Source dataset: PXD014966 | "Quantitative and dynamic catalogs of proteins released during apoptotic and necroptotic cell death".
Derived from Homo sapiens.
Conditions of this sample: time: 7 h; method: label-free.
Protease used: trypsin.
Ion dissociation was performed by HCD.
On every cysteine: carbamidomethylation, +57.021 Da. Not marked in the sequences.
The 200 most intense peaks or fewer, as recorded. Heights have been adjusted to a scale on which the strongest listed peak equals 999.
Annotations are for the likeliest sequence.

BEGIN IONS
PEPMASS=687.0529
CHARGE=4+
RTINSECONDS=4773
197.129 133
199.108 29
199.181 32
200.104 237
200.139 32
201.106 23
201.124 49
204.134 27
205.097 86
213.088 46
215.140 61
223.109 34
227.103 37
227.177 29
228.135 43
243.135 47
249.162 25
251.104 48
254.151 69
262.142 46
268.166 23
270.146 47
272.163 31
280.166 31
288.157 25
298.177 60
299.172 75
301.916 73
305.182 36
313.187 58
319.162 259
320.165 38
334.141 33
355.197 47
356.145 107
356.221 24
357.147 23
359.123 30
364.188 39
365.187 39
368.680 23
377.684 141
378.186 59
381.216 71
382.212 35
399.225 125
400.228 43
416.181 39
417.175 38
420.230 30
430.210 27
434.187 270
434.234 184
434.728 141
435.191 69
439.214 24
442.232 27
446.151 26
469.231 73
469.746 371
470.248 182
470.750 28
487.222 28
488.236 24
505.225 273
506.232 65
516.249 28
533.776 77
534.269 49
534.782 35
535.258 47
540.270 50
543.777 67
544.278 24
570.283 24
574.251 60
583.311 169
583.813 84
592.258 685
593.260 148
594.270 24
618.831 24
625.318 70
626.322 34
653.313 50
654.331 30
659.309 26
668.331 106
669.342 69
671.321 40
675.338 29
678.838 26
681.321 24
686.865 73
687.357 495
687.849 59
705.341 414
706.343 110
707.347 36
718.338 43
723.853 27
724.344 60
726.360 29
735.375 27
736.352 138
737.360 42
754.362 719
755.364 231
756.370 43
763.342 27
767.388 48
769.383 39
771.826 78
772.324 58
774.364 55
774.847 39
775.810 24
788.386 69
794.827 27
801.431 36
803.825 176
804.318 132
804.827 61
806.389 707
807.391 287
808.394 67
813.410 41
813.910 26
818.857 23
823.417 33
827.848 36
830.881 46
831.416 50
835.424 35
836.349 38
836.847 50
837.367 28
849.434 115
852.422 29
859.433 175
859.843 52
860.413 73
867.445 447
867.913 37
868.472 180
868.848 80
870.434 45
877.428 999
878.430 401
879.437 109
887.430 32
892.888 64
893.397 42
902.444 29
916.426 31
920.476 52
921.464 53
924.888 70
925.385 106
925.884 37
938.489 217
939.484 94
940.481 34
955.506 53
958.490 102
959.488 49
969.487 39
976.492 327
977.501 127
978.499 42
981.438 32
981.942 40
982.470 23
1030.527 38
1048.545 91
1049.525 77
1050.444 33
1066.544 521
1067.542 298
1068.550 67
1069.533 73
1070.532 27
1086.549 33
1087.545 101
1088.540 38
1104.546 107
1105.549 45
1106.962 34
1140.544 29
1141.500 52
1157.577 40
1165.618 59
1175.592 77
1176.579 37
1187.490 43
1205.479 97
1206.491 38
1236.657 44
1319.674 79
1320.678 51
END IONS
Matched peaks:
y2	204.13
y3	305.18
y4	442.23
y9	1050.44
y10	1187.49
y15^2	803.83
y17^2	924.89
y18^2	981.44
b2	205.10
b3	334.14
y3-NH3	288.16
y15-CH4SO^2	771.83
y15-H2O^2	794.83
y16-NH3^2	859.84
y17-CH4SO^2	892.89
b4-H2O	417.18
b5-H2O	516.25
y15-CH4SO^2 iso1	772.32
y17-CH4SO^2 iso1	893.40
y17^2 iso1	925.39
y17^2 iso2	925.88
y18^2 iso1	981.94
Leading candidate: GFETVSYLLEGGSM(+15.99)AHEDFCGHTGK (60%)
Precursor neutral mass: 2744.182 Da